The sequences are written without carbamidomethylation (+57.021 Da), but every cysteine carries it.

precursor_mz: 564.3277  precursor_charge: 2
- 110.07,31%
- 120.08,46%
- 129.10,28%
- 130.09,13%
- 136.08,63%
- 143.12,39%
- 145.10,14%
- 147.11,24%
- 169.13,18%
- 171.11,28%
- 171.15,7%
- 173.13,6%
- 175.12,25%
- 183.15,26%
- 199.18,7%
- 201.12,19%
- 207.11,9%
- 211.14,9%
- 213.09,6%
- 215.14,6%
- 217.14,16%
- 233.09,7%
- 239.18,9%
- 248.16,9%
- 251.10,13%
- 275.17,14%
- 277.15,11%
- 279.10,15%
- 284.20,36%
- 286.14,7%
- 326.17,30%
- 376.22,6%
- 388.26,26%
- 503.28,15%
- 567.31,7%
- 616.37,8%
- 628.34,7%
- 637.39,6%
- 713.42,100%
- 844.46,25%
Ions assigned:
129.10  y(1)-H2O+
130.09  y(1)-NH3+
143.12  a(2)+
147.11  y(1)+
171.11  b(2)+
183.15  int PL-CO
201.12  y(2)-NH3+
211.14  int PL
275.17  y(3)+
284.20  b(3)+
286.14  int DLG
326.17  int PLD
388.26  y(4)+
503.28  y(5)+
567.31  int PLDLGA
616.37  y(6)+
713.42  y(7)+
844.46  y(8)+
Possible sequences:
1. GLIMPLDLGAK	0.99
Calculated monoisotopic mass: 1126.6420 Da | Error: -1.0 ppm | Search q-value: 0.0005 | Neutral mass: 1126.641 Da | Residues whose order the peaks leave open: G1-L2, G9-A10

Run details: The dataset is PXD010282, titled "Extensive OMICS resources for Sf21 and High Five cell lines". Organisms in this study: Spodoptera frugiperda and Trichoplusia ni. Sample conditions: strain: Sf21; material: cells; extract: tryptic peptides, high pH reversed-phase prefractionated; method: MaxQuant Andromeda peak list, HCD FTMS. Digest: trypsin. Note that fragments of known charge are reported as if singly charged.